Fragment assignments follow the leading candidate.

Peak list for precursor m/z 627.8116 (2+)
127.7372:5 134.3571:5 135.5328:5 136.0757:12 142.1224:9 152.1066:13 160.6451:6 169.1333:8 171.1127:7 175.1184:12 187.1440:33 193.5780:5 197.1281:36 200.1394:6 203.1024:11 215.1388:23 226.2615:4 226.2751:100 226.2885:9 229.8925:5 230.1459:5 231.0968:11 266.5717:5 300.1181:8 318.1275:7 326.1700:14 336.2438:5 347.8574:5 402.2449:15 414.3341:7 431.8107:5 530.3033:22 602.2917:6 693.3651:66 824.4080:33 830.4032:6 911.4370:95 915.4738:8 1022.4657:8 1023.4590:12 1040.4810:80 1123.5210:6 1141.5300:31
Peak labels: 175.12: y1+ +R, 402.24: y3+ +NL, 530.30: y4+ +Q, 693.37: y5+ +Y, 824.41: y6+ +M, 911.44: y7+ +S, 1040.48: y8+ +E, 1141.53: y9+ +T, 215.14: b2+ +LT, 1022.47: y8-H2O+, 1023.46: y8-NH3+, 1123.52: y9-H2O+, 197.13: b2-H2O+, 326.17: b3-H2O+, 187.14: a2+, 203.10: int(TE-CO), 231.10: int(TE), 300.12: int(TES-H2O), 318.13: int(TES), 136.08: imm Y
First choice: LTESMYQNLR
Certainty: 0.99
PTMs: none | Molecular formula: C53H87N15O18S | Precursor mass error: +1.0 ppm | Bonds covered: 8 of 9 | Species: Chlamydomonas reinhardtii | Measured neutral mass: 1253.609 Da | Cleavage: one end was not made by the enzyme | Residues whose order the peaks leave open: N8-L9

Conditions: Species in the dataset: Synechocystis sp. PCC 6803 and Chlamydomonas reinhardtii. Sample details: extract: co-immunoprecipitation eluate, in-gel trypsin digest. Enzymatic digestion was performed using trypsin. The experiment used HCD for fragmentation.